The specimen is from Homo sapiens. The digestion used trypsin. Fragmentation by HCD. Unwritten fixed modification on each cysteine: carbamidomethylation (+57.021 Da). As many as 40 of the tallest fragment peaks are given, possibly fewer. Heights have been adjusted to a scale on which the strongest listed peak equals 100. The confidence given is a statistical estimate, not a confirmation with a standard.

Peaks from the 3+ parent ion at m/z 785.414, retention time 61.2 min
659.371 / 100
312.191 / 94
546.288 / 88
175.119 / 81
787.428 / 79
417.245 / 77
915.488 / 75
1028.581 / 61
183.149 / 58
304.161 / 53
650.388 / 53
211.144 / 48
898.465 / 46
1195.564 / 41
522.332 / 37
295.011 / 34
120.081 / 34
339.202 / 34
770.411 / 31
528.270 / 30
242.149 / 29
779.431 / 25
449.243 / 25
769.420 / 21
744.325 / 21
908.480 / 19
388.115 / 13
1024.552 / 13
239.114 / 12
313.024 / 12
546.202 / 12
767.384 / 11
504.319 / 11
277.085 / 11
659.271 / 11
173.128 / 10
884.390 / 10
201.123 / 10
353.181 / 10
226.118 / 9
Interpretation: PLTPLQEEM[+15.9949]ASLLQQIEIER [99%]
Chemical formula: C102H172N26O35S
Calculated mass: 2353.2199 Da
Explained intensity: 83%
Stretches of unproven order: P1-L2, P4-L5, M9-L12
What each peak is: 173.128 [internal SL-CO]; 175.119 [y1]; 183.149 [a2]; 201.123 [internal SL]; 211.144 [b2]; 242.149 [internal LQ]; 277.085 [internal EM[+15.9949]]; 304.161 [y2]; 312.191 [b3]; 339.202 [internal PLQ]; 417.245 [y3]; 449.243 [y7-H2O^2+]; 504.319 [b5-H2O]; 522.332 [b5]; 546.288 [y4]; 650.388 [b6]; 659.371 [y5]; 744.325 [internal PLQEEM[+15.9949]]; 769.420 [y6-H2O]; 779.431 [b7]; 787.428 [y6]; 898.465 [y7-NH3]; 908.480 [b8]; 915.488 [y7]; 1028.581 [y8]; 1195.564 [b11-H2O]